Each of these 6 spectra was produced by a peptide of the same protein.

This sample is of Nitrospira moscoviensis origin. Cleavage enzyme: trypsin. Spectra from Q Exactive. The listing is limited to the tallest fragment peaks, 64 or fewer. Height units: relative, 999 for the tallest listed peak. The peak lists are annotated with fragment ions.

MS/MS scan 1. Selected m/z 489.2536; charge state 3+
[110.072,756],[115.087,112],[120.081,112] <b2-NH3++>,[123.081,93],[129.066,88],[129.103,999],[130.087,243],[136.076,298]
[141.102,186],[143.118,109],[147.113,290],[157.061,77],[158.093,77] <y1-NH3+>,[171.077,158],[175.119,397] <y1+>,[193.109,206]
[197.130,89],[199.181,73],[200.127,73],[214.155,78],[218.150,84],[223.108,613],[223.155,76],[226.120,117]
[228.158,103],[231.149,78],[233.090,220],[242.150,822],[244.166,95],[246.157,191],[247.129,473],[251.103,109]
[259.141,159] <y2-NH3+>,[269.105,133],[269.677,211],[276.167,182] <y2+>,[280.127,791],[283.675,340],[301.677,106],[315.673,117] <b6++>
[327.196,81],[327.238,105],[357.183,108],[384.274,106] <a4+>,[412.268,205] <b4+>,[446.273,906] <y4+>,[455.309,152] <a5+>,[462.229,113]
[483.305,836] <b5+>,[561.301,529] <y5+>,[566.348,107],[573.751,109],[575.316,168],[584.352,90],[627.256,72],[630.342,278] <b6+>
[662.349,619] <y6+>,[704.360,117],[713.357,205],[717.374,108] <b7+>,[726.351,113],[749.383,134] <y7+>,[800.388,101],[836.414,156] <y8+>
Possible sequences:
1. VRGVAM(ox)SSTDGLTR 99%

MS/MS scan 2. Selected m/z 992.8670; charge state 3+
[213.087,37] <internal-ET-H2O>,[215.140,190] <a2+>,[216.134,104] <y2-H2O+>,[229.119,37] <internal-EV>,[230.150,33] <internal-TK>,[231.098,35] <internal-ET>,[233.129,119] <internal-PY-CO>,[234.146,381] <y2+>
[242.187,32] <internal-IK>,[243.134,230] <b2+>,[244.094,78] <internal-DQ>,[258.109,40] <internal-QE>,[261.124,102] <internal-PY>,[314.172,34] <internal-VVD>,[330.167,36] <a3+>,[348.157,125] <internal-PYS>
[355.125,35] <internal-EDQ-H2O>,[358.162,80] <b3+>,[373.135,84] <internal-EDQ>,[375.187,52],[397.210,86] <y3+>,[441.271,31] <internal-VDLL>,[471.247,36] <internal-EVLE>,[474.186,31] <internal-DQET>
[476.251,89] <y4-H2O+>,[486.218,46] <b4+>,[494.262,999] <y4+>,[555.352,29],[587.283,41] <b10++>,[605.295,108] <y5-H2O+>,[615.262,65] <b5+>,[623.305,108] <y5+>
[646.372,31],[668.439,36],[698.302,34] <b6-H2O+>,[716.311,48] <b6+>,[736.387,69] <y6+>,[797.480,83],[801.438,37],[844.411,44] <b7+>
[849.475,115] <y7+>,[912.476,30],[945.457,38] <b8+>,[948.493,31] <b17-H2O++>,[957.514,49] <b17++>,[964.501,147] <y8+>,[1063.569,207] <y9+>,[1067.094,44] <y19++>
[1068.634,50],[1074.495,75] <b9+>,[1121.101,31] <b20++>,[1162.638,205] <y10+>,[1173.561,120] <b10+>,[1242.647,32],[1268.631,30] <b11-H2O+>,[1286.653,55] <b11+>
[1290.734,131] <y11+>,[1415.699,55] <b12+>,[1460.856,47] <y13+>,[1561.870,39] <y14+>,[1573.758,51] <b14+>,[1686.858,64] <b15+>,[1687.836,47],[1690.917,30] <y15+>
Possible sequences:
1. LEDQETKTEVLETGIKVVDLLEPYSK 99%

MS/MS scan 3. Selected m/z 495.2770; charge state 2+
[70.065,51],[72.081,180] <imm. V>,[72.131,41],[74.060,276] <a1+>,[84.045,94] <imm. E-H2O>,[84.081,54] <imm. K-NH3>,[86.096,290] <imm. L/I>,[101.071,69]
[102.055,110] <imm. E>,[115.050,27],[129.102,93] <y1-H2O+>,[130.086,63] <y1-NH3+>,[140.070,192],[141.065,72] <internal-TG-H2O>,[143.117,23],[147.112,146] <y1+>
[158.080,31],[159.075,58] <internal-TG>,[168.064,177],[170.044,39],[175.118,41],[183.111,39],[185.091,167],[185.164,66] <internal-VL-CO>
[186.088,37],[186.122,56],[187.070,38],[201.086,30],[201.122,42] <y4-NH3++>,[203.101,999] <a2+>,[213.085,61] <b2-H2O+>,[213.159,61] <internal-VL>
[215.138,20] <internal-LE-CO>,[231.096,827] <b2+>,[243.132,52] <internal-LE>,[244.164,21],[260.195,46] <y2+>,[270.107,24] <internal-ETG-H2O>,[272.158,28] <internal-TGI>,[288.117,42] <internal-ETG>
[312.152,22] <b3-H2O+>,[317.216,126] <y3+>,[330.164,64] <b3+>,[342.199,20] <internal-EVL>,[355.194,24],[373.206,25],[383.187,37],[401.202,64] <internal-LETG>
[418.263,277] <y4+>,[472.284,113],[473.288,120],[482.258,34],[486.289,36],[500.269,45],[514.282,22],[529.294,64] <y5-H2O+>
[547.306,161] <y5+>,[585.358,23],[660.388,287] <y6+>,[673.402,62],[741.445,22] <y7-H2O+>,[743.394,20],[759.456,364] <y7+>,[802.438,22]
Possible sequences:
1. TEVLETGIK 99%

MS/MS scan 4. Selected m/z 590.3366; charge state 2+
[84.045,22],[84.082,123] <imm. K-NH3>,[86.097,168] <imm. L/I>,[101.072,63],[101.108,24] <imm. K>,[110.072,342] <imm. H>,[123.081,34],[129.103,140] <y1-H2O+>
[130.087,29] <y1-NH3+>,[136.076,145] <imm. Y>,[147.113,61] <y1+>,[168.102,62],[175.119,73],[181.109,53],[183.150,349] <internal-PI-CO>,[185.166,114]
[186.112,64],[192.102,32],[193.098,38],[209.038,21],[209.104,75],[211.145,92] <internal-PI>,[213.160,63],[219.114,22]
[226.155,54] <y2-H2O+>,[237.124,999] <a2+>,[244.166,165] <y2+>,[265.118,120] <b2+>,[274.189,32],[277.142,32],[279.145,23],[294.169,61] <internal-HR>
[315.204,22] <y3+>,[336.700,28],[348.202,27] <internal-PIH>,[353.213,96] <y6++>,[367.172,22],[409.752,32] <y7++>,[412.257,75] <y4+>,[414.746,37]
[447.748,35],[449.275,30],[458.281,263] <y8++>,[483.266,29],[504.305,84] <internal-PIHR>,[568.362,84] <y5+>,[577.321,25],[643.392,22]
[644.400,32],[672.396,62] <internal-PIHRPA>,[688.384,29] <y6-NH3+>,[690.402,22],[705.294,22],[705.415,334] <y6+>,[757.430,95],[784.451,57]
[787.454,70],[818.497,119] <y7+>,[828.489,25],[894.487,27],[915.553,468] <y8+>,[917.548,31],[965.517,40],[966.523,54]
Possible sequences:
1. TYPIHRPAPK 99%

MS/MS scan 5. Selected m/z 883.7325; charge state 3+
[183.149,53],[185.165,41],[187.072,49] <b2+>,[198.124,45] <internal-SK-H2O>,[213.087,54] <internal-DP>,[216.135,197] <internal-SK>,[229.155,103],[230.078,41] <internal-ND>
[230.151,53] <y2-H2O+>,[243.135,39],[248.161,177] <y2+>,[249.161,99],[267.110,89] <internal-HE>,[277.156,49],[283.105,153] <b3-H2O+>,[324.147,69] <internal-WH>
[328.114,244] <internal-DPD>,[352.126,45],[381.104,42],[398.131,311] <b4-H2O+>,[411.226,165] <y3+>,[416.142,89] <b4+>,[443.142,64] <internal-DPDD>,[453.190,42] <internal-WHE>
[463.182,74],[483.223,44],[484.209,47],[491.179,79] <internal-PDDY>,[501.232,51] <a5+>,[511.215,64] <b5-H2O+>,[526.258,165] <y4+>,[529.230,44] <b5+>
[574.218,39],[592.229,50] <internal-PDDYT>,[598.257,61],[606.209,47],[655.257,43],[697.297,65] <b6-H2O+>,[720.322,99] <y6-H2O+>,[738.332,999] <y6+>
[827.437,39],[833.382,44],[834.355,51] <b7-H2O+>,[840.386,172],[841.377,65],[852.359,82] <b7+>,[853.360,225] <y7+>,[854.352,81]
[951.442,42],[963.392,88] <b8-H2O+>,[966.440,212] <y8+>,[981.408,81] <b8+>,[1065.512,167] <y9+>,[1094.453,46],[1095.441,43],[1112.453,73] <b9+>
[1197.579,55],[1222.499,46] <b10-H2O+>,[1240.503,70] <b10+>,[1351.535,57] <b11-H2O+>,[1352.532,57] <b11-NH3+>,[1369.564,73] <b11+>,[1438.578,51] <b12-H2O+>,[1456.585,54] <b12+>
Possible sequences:
1. EGNDLWHEMQESKVIDPDDYTK 99%

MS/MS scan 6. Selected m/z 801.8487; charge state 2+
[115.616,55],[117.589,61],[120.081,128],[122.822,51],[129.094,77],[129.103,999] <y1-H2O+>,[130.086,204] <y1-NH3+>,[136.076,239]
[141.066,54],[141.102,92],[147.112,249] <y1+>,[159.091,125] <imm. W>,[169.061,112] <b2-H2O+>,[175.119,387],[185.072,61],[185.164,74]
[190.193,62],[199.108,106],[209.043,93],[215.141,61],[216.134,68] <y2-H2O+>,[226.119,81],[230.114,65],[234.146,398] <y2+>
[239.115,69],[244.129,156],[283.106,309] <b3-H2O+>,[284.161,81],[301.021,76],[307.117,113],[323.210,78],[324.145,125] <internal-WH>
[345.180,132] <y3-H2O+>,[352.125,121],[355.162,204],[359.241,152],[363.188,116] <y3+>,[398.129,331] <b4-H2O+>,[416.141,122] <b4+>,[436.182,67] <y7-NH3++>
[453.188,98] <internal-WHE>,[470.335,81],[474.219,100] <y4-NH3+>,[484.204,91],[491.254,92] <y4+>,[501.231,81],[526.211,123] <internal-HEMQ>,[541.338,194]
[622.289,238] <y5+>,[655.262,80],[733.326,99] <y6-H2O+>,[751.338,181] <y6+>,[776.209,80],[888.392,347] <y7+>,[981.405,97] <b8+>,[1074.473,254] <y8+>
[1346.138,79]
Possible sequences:
1. EGNDLWHEMQESK 99%

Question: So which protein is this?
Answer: ATP synthase subunit beta (atpD, A0A0K2G7Z8).

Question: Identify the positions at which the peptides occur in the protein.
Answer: VRGVAMSSTDGLTR (60-73), TYPIHRPAPK (115-124), LEDQETKTEVLETGIKVVDLLEPYSK (125-150), TEVLETGIK (132-140), EGNDLWHEMQESK (194-206), EGNDLWHEMQESKVIDPDDYTK (194-215).

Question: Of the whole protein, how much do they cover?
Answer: That is 72 of 480 residues, so 15%.